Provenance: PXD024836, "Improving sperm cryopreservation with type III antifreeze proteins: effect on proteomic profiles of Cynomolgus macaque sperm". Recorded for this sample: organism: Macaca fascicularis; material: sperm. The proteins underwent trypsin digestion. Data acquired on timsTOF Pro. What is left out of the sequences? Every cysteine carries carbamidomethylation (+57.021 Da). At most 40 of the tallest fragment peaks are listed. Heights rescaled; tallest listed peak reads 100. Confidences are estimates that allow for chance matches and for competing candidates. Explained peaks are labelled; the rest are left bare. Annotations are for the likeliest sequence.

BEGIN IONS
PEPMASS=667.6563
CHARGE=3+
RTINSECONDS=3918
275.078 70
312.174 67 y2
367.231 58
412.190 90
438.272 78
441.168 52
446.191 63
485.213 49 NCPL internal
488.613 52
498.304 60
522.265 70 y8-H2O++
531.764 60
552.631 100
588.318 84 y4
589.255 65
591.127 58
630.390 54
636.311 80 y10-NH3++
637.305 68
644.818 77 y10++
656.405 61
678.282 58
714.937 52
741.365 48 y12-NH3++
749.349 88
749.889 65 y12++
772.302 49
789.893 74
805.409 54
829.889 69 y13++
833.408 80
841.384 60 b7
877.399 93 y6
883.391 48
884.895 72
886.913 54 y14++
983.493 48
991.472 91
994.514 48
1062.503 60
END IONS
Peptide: EVNCPLQVALECLYHR
Chance of being right: 0.75
Measured neutral mass: 1999.947 Da